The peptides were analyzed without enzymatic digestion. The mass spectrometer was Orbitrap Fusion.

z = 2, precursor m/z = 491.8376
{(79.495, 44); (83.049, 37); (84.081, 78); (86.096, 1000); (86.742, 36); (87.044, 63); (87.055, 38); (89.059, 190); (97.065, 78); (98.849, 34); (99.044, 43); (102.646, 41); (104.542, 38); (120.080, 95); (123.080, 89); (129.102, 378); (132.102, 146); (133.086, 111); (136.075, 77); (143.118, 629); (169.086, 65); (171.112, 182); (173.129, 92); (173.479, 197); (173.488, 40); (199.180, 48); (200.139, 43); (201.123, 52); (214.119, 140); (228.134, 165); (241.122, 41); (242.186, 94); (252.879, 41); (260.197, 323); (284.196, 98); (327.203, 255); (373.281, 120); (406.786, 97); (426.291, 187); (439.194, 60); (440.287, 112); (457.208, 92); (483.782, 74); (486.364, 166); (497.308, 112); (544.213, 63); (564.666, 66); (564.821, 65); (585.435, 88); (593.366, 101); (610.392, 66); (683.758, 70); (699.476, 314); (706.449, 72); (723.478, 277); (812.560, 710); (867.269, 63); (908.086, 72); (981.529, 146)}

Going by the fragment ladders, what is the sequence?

The precursor sits at m/z 491.8376 with charge 2+, so the neutral mass is 981.661 Da.

The y series goes from the C-terminus, and its starting value is water plus a proton (19.018):
y1 132.102: +113.084 = L/I
y2 260.197: +128.095 = K
y3 373.281: +113.084 = L/I
y4 486.364: +113.083 = L/I
y5 585.435: +99.071 = V
y6 699.476: +114.041 = N
y7 812.560: +113.084 = L/I
Last y ion to MH+: 170.11 = a gap (could be A + V, or G + L/I, in either order)

b series | from N-terminus | start H+ (1.007):
b2 171.112: +170.105 = a gap (could be A + V, or G + L/I, in either order)
b3 284.196: +113.084 = L/I
b5 497.308: +213.112 = a gap (could be G + R, or N + V, in either order)
b6 610.392: +113.084 = L/I
b7 723.478: +113.086 = L/I
Going from the last b ion to the whole peptide (MH+ minus water): 241.18 = a gap (could be K + L/I, in either order)

From these steps alone: <gap 170.105>LNVLLKL. L is written for L/I.

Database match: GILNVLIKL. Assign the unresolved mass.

Gap 170.105 -> GI (170.106)
The whole peptide comes to 981.659 Da, against 981.661 measured.

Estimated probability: 0.99
Annotated peaks: 84.081 -> imm. K-NH3 | 86.096 -> imm. L/I | 87.055 -> imm. N | 132.102 -> y1 | 143.118 -> a2 | 171.112 -> b2 | 200.139 -> int(LN-CO) | 214.119 -> int(NV) | 228.134 -> int(LN) | 242.186 -> y2-H2O | 260.197 -> y2 | 284.196 -> b3 | 327.203 -> int(LNV) | 373.281 -> y3 | 406.786 -> y7^2+ | 426.291 -> b8^2+ | 440.287 -> int(ILNV) | 486.364 -> y4 | 497.308 -> b5 | 585.435 -> y5 | 593.366 -> b6-NH3 | 610.392 -> b6 | 699.476 -> y6 | 706.449 -> b7-NH3 | 723.478 -> b7 | 812.560 -> y7